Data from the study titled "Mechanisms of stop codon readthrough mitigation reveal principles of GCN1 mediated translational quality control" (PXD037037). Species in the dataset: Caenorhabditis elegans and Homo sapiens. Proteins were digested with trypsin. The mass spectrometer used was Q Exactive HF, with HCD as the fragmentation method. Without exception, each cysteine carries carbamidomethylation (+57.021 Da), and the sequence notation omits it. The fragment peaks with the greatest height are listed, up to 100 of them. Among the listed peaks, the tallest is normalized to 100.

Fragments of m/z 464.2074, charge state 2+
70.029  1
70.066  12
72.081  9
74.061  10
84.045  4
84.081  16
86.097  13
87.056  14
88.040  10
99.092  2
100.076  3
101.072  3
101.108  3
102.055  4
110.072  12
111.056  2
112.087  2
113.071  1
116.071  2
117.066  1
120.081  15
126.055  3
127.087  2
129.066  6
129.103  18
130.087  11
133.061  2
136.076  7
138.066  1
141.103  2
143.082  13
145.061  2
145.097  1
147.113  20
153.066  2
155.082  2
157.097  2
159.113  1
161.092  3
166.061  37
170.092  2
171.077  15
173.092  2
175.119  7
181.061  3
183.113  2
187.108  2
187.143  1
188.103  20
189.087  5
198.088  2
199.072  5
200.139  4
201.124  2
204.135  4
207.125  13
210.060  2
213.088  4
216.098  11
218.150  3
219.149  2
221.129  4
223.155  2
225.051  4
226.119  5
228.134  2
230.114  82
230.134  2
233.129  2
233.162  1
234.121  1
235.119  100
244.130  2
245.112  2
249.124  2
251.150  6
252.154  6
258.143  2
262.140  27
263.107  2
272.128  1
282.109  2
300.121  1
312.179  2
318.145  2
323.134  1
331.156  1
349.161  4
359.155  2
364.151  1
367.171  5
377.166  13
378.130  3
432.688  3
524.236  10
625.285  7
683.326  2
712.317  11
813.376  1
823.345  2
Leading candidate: NTSTFDDK, near certain
PTMs: none
Molecular formula: C38H58N10O17
Theoretical neutral mass: 926.3981 Da
Error: +2.3 ppm
Intensity explained: 33%
Bonds covered: 6 of 7
Measured neutral mass: 926.400 Da
Residues whose order the peaks leave open: N1-T2
Annotated peaks: 147.113 y_1 | 262.140 y_2 | 377.166 y_3 | 524.236 y_4 | 625.285 y_5 | 712.317 y_6 | 216.098 b_2 | 129.103 y_1-H2O | 130.087 y_1-NH3 | 244.130 y_2-H2O | 245.112 y_2-NH3 | 359.155 y_3-H2O | 198.088 b_2-H2O | 199.072 b_2-NH3 | 87.056 a_1 | 188.103 a_2 | 364.151 TFD internal | 378.130 FDD internal | 74.061 imm(T) | 84.081 imm(K-NH3) | 88.040 imm(D) | 101.108 imm(K) | 120.081 imm(F)